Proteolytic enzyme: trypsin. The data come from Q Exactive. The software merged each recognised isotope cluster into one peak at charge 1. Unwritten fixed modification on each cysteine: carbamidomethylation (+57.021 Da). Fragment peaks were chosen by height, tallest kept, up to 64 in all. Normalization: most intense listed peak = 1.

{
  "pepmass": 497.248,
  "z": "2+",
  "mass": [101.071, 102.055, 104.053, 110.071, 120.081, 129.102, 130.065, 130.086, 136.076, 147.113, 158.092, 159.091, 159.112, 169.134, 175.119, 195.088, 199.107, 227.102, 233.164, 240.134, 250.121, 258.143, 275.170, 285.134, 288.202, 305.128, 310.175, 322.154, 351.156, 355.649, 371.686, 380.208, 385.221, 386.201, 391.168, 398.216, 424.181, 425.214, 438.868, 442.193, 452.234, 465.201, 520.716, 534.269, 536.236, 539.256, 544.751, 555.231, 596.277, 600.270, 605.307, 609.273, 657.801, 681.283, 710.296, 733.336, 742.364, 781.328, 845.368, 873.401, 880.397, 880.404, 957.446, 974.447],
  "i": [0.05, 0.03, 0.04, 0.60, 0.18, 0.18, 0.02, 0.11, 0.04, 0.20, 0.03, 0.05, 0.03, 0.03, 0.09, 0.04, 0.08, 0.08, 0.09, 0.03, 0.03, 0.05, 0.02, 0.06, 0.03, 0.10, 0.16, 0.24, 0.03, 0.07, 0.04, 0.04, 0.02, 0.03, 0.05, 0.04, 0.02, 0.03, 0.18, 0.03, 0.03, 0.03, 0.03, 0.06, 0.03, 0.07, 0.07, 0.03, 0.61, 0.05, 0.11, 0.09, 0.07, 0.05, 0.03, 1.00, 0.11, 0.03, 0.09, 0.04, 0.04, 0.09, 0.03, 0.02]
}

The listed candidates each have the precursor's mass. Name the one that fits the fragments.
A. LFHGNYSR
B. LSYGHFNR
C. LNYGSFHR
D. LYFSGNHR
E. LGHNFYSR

Candidate A. Ion types: b and y; matched: 7 for A, 2 for B, 2 for C, 2 for D and 3 for E.

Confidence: firm
Peak assignments:
imm(H): 110.071
imm(F): 120.081
imm(Y): 136.076
y1-NH3: 158.092
y1: 175.119
int. HG: 195.088
a2: 233.164
int. FH: 285.134
b3-H2O: 380.208
b3: 398.216
y3: 425.214
y4: 539.256
y5: 596.277
y6: 733.336
y7: 880.404